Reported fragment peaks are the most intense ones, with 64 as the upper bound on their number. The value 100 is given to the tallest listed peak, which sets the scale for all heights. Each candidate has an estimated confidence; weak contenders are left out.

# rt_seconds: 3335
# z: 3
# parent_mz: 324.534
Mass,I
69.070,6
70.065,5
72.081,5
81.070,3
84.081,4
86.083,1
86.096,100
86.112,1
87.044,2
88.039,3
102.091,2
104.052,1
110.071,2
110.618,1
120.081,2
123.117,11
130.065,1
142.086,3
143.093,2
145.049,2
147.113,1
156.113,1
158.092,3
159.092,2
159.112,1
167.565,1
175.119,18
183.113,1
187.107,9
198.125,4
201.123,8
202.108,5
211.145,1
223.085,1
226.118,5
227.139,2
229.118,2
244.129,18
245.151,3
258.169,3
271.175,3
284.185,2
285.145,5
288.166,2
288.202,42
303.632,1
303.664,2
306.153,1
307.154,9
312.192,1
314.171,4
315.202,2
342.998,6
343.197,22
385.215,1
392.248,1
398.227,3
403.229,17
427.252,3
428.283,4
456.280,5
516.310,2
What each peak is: 175.12 y1+ +R | 288.20 y2+ +I | 403.23 y3+ +D | 516.31 y4+ +I | 315.20 y5++ +L | 244.13 b2+ +GK(cm) | 343.20 b3+ +V | 456.28 b4+ +L | 158.09 y1-NH3+ | 271.18 y2-NH3+ | 385.22 y3-H2O+ | 226.12 b2-H2O+ | 428.28 a4+ | 201.12 int(ID-CO) | 229.12 int(ID) | 72.08 imm(V) | 86.10 imm(L/I) | 88.04 imm(D)
Candidates:
* GK(cm)VLIDIR (prob. 0.75)

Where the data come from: Species listed for the study: Caenorhabditis elegans and Homo sapiens. Proteins were digested with trypsin. Instrument: Q Exactive HF; fragmentation: HCD.